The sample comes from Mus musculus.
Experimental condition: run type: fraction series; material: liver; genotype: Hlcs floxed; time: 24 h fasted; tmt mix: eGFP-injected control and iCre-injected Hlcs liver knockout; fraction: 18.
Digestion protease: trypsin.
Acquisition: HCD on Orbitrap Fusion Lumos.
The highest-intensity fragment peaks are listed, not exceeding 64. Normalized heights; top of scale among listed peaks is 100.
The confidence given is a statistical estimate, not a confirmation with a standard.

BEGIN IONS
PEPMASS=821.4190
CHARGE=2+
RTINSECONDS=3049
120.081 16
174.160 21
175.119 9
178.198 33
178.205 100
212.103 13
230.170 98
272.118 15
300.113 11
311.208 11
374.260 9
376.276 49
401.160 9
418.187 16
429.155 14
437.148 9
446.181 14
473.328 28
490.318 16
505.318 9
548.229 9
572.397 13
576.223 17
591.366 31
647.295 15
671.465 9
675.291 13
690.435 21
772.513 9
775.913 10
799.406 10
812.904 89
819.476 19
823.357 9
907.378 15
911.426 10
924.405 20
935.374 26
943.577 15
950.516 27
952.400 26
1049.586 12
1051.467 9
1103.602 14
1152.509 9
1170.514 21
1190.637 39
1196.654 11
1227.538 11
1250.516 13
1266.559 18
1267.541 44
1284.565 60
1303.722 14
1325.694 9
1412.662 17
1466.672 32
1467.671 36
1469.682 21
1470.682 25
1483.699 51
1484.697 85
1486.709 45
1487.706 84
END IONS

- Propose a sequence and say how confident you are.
  RC(+57.02)EFVMEVTNK(+229.16) (confidence 0.99)

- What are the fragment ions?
  230.170 [intact tag] | 812.904 [parent-17^2+] | 376.276 [y1] | 591.366 [y3] | 950.516 [y6] | 935.374 [b7-17] | 952.400 [b7] | 690.435 [y4] | 924.405 [a7] | 819.476 [y5] | 1266.559 [b10] | 576.223 [b4-17] | 418.187 [a3] | 490.318 [y2] | 120.081 [immonium F] | 429.155 [b3-17] | 446.181 [b3] | 675.291 [b5-17] | 1049.586 [y7] | 300.113 [b2-17] | 1196.654 [y8] | 823.357 [b6] | 1152.509 [b9] | 1325.694 [y9] | 437.148 [internal-C(+57.02)EF] | 1051.467 [b8]